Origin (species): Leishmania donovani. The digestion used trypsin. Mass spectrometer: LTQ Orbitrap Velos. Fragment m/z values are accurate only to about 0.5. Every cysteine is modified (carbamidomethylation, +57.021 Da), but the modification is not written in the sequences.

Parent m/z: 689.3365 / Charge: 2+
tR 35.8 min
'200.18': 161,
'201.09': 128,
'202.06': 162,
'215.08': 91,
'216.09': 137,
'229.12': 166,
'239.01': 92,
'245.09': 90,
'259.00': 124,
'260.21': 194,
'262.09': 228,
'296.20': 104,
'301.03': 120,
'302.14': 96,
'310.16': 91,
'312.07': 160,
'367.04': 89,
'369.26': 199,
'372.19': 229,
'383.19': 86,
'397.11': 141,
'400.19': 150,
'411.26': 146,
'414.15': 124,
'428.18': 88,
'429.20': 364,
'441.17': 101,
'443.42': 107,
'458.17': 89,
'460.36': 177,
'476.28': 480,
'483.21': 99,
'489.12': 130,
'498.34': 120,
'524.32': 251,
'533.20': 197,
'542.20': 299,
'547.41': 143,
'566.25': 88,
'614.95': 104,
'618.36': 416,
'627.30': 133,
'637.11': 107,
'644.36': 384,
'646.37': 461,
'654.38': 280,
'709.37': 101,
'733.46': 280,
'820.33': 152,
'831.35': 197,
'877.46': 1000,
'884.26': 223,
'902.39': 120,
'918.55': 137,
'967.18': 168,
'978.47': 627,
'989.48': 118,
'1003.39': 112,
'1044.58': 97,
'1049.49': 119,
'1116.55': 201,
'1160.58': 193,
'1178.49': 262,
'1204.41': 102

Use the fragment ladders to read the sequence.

A neutral mass of 1376.658 Da follows from the precursor at m/z 689.3365 with charge 2+.

y ladder as read from the C-terminus, with water plus a proton (19.018) as the base:
y2 262.09: +243.07 = a mass that would fit D + K/Q, or E + N, or G + W, or R + S
y4 476.28: +214.19 = a mass that would fit D + V, or L/I + T
y5 547.41: +71.13 = A
y6 618.36: +70.95 = A
y7 733.46: +115.10 = D
y8 820.33: +86.87 = S
y9 877.46: +57.13 = G
y10 978.47: +101.01 = T
y11 1049.49: +71.02 = A
y12 1178.49: +129.00 = E
From the last y ion to the whole peptide (MH+): 199.18 = a mass that would fit A + K/Q

Starting from a proton (1.007), the b series reads from the N-terminus:
b2 200.18: +199.17 = a mass that would fit A + K/Q
b4 400.19: +200.01 = a mass that would fit A + E, or L/I + S, or T + V
b 831.35: +431.16 = a gap (residues unknown)
b 902.39: +71.04 = A
b 1003.39: +101.00 = T
b 1116.55: +113.16 = L/I
Mass difference, last b ion to MH+ minus H2O: 243.11 = a mass that would fit D + K/Q, or E + N, or G + W, or R + S

Reading, N- to C-terminus: <gap 199.17>EATGSDAATL<gap 243.07> (unresolved stretches are given as masses). I and L are not distinguished.

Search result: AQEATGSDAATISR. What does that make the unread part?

199.17 = AQ (calculated 199.096)
243.07 = SR (calculated 243.133)
Peptide mass: 1376.653 Da (calculated).

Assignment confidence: 0.99
Labelled peaks: 200.18 b2; 245.09 y2-NH3; 262.09 y2; 312.07 b3-NH3; 372.19 a4; 383.19 b4-NH3; 400.19 b4; 476.28 y4; 483.21 b5-H2O; 547.41 y5; 618.36 y6; 627.30 b7-H2O; 733.46 y7; 820.33 y8; 831.35 b9; 877.46 y9; 902.39 b10; 978.47 y10; 1003.39 b11; 1049.49 y11; 1116.55 b12; 1160.58 y12-H2O; 1178.49 y12